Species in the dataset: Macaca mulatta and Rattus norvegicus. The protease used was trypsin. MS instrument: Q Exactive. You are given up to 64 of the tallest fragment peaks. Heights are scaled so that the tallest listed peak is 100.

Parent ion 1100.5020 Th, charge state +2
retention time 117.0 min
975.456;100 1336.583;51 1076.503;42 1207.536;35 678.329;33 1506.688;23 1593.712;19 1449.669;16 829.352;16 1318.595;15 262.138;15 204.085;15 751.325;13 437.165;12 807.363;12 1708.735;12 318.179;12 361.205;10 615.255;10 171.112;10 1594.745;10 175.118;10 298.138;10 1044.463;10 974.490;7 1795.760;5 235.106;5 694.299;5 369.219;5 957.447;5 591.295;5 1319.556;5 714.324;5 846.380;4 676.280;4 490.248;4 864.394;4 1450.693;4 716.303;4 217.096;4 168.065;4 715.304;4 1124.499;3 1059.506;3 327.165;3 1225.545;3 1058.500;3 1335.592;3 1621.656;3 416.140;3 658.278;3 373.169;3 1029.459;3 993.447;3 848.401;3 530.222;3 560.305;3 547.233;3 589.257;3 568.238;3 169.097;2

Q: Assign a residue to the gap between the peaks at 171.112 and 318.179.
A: The spacing of 147.067 matches phenylalanine (F), whose residue mass is 147.068.

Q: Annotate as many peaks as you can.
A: y2 +N[+0.9840]K 262.138 | y3 +V 361.205 | y4 +E 490.248 | y5 +T 591.295 | y6 +S 678.329 | y7 +E 807.363 | y9 +PA 975.456 | y10 +T 1076.503 | y11 +M 1207.536 | y12 +E 1336.583 | y13 +I 1449.669 | y14 +G 1506.688 | y15 +S 1593.712 | y16 +D 1708.735 | y17 +S 1795.760 | b2 +GL 171.112 | b3 +F 318.179 | b7 694.299 | b8 +G 751.325 | b10 +IE 993.447 | b12 +MT 1225.545 | y9-H2O 957.447 | y10-H2O 1058.500 | y12-NH3 1319.556 | b6-H2O 589.257 | int(PA) 169.097 | int(FS-H2O) 217.096 | int(FS) 235.106 | int(PAE) 298.138 | int(DSGI) 373.169 | int(FSSD) 437.165 | int(PAESTE) 615.255 | y10-H2O iso1 1059.506

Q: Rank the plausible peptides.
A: GLFSSDSGIEMTPAESTEVN[+0.9840]K
Match probability: 0.99